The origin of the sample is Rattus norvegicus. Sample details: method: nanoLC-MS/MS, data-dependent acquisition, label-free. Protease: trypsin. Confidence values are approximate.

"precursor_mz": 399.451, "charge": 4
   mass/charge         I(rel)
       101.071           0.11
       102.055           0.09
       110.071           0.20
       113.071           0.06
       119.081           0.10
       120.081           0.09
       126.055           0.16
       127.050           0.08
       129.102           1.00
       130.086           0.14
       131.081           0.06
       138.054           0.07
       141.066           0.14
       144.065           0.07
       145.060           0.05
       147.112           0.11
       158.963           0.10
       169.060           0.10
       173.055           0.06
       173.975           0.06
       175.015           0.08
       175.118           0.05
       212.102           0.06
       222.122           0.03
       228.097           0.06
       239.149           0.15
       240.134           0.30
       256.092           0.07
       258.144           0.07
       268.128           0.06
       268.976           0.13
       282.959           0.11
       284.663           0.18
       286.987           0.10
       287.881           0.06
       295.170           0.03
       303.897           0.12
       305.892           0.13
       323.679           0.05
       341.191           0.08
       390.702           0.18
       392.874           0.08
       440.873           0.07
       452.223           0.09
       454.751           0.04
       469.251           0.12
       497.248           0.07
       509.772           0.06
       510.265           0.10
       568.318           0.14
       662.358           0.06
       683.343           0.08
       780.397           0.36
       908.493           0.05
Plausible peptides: {"EGVDGTQKPDVQH[Carbamidomethyl]K": 0.90}
Monoisotopic mass: 1593.7747 Da; Bond coverage: 7 of 13; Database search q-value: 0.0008; Source protein: Alpha-1B-glycoprotein (A1bg, Q9EPH1); Position in protein: 167-180; Order not shown by the fragments: E1-Q7
Assigned peaks:
147.112: y1
341.191: y2
469.251: y3
568.318: y4
284.663: y4^2
683.343: y5
780.397: y6
390.702: y6^2
908.493: y7
454.751: y7^2
129.102: y1-H2O
130.086: y1-NH3
452.223: y3-NH3
509.772: y8-H2O^2
510.265: y8-NH3^2
169.060: b2-H2O
268.128: b3-H2O
102.055: a1
258.144: a3
101.071: immonium Q
110.071: immonium H